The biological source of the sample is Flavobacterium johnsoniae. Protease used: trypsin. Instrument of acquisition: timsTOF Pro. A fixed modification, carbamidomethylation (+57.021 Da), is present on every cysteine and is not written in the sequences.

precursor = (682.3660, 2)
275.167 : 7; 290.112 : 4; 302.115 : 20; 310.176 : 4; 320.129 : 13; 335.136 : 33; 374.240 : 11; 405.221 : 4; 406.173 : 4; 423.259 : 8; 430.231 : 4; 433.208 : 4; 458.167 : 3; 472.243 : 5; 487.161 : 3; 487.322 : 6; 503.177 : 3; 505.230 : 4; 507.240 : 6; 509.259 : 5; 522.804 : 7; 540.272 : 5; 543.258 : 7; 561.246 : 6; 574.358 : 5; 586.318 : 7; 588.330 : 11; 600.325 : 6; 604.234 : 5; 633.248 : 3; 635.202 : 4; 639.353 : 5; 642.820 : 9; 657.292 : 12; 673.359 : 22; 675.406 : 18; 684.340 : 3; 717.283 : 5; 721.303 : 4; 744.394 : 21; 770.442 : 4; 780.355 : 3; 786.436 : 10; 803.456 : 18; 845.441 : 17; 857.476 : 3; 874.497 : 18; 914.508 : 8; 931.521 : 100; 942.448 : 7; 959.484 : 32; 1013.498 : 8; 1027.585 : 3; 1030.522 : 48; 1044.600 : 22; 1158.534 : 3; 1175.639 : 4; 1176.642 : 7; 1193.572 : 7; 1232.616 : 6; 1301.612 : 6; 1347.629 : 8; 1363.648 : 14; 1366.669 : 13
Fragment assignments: y2 = 275.167; b3-H2O = 302.115; b3 = 320.129; y3 = 374.240; QTSL internal = 430.231; b4 = 433.208; y4 = 487.322; y10++ = 522.804; b6-H2O = 543.258; y5 = 574.358; y11++ = 588.330; prec-H2O++ = 673.359; y6 = 675.406; y7-NH3 = 786.436; y7 = 803.456; y8-NH3 = 857.476; y8 = 874.497; y9-NH3 = 914.508; y9 = 931.521; y10-NH3 = 1027.585; y10 = 1044.600; y11 = 1175.639
Best hit: STMIGAQTSLVQK [0.99]
Elemental formula: C57H102N16O20S
Share of listed intensity explained: 47%
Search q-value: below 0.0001
Organism: Flavobacterium johnsoniae
Likely also present: NGYANTASYLYK, charge 2, m/z 682.83; its peaks: y2 = 310.176; b3 = 335.136; b4 = 406.173; y3 = 423.259; y4 = 586.318; y6 = 744.394; y7 = 845.441; y8 = 959.484; y9 = 1030.522; y10 = 1193.572